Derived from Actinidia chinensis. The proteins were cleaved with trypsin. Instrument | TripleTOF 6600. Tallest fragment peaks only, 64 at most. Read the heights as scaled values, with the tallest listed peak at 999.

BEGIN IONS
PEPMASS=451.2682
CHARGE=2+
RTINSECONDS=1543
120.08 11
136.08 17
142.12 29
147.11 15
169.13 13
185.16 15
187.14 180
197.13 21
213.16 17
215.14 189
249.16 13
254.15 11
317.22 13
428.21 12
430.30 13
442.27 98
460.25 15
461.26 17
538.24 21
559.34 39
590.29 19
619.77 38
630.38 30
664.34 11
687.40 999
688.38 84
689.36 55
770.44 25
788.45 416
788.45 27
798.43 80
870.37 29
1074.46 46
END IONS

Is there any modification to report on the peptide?
No, nothing to report.

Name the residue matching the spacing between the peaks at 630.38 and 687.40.
The residue matching the gap of 57.02 is glycine (G), residue mass 57.02.

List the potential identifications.
LTGAELGIK, 0.90

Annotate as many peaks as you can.
y1 at 147.11, a2 at 187.14, b2-H2O at 197.13, b2 at 215.14, b3-H2O at 254.15, y3 at 317.22, y4 at 430.30, parent-H2O^2 at 442.27, y5 at 559.34, y6 at 630.38, y7 at 687.40, y8-H2O at 770.44, y8 at 788.45